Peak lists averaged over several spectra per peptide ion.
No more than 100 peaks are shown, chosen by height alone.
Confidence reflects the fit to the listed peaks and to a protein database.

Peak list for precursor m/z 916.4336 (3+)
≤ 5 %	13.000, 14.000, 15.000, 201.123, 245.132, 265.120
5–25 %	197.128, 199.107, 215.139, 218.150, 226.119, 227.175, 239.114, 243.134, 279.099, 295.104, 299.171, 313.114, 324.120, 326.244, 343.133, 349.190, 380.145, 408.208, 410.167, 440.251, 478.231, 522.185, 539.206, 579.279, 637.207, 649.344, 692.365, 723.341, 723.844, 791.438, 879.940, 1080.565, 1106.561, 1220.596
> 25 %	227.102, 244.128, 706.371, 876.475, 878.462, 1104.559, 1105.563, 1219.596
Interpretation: TPM[Oxidation]AESIARQSNPEDPESVLTEMAK (high, 90%)
Elemental formula: C113H187N31O44S2
Calculated monoisotopic mass: 2746.2790 Da
Share of listed intensity explained: 59%
Cleavages seen: 11 of 24
Protein match: Oxidoreductase UcpA (ucpA, P37440)
Position in protein: 190-214
Protein's organism: Escherichia coli
Order not shown by the fragments: T1-P2, M3-N12, P13-E14, P16-E17, A24-K25
Peak annotations: 197.128 is int(LT-H2O); 199.107 is b2; 201.123 is y2-NH3; 215.139 is int(LT); 218.150 is y2; 227.102 is int(PE); 349.190 is y3; 478.231 is y4; 579.279 is y5; 692.365 is y6; 723.341 is y13++; 723.844 is y13++ isotope; 791.438 is y7; 878.462 is y8; 1104.559 is y10; 1105.563 is y10 isotope; 1106.561 is y10 2nd isotope; 1219.596 is y11; 1220.596 is y11 isotope

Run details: Sample species: Escherichia coli. Fragmentation type: HCD.